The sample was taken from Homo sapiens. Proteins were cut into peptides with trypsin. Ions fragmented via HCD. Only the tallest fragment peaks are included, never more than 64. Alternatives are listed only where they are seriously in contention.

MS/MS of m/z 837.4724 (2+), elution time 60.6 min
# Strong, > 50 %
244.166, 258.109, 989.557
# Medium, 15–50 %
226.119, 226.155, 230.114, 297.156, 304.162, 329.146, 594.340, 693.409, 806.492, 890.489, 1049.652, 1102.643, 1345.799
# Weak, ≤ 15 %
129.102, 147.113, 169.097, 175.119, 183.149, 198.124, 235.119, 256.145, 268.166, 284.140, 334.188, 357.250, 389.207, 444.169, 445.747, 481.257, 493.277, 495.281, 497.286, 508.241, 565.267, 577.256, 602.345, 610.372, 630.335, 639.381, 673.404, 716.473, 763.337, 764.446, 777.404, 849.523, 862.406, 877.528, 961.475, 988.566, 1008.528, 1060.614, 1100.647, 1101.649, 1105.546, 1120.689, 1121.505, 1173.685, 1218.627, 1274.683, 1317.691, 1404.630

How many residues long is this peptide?
The peptide has 15 residues.

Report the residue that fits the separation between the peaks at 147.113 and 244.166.
For a gap of 97.053, the match is proline (P), with residue mass 97.053.

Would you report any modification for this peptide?
Yes (carbamylation on the N-terminus).

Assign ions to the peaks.
y_1+ +K	147.11
y_2+ +P	244.17
y_3+ +I	357.25
y_6+ +FLV	716.47
y_9+ +PVH	1049.65
y_10+ +A	1120.69
y_12+ +PQ	1345.80
y_12++	673.40
b_2+ +(carb)-DV	258.11
b_3+ +A	329.15
b_10+	1105.55
b_11+ +L	1218.63
b_12+ +V	1317.69
y_1-H2O+	129.10
y_2-H2O+	226.16
a_2+	230.11
int(VAP)	268.17
int(APQ)	297.16
int(PVH)	334.19
int(PVHF)	481.26
int(PQAPV)	493.28
int(VHFL)	497.29
int(PVHFL)	594.34
int(PQAPVH)	630.34
int(PVHFLV)	693.41

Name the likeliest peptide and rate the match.
(carb)-DVAPQAPVHFLVIPK
Certainty: confident, 99%

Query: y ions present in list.
y1, y2, y3, y6, y9, y10 and y12.